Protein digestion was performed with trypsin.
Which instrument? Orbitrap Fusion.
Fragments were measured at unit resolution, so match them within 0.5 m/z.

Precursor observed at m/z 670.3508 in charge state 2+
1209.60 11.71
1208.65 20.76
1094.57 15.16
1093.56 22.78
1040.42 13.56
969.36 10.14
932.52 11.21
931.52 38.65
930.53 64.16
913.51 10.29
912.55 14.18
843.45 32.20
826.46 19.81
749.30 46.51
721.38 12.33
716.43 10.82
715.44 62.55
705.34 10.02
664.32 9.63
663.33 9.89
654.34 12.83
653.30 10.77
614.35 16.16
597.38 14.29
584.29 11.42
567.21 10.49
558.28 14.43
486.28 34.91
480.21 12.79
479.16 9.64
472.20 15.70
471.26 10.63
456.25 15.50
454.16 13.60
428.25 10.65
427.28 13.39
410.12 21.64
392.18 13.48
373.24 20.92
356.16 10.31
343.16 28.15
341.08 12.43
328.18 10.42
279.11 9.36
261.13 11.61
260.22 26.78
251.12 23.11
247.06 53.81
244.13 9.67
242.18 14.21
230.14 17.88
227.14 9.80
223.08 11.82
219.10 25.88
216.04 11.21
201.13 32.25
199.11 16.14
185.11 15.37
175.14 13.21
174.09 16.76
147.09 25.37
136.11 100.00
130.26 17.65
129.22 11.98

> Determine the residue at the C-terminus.
That is lysine (K).

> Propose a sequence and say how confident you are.
MDYSQTQLLLK [almost certain]

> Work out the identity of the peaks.
147.09 is y1 +K; 260.22 is y2 +L; 373.24 is y3 +L; 486.28 is y4 +L; 614.35 is y5 +Q; 715.44 is y6 +T; 843.45 is y7 +Q; 930.53 is y8 +S; 1093.56 is y9 +Y; 1208.65 is y10 +D; 247.06 is b2 +MD; 410.12 is b3 +Y; 242.18 is y2-18; 597.38 is y5-17; 826.46 is y7-17; 912.55 is y8-18; 392.18 is b3-18; 479.16 is b4-18; 219.10 is a2; 136.11 is Imm-Y; 716.43 is y6 isotope; 931.52 is y8 isotope; 1094.57 is y9 isotope; 1209.60 is y10 isotope

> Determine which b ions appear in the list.
b2 and b3.